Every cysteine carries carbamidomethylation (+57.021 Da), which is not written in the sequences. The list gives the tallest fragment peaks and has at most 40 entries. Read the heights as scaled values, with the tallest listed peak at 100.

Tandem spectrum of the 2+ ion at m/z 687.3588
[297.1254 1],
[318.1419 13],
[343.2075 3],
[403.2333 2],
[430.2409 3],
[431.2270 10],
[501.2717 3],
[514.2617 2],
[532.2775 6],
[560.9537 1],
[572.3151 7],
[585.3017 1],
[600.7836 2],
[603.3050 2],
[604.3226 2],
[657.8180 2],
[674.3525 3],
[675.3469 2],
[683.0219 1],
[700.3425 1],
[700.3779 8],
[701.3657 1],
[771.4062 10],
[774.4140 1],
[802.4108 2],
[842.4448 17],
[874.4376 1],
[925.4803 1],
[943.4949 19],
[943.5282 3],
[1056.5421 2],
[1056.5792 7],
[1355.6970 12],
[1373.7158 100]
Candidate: PGYLTAAQAASAPR
Confidence: 0.99
Lower-ranked matches: none found
Modifications: none
Molecular formula: C60H96N18O19
Precursor error: -5.0 ppm
Matched intensity: 87%
From protein: TonB-dependent receptor (CCNA_01859, A0A0H3C8C8)
Neutral mass: 1372.703 Da
Termini: one end was not made by the enzyme
Peak labels: y3 343.2075, y4 430.2409, y5 501.2717, y6 572.3151, y7 700.3779, y8 771.4062, y9 842.4448, y10 943.4949, y11 1056.5792, b3 318.1419, b4 431.2270, b5 532.2775, b6 603.3050, b7 674.3525, b8 802.4108, y10-H2O 925.4803, b5-H2O 514.2617, b6-H2O 585.3017, a4 403.2333, a8 774.4140, precursor 1373.7158

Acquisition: Sample source (organism): Caulobacter vibrioides NA1000. Conditions of this sample: strain: NA1000; medium: PYE. Enzyme used for proteolysis: trypsin. Instrument used: timsTOF Pro.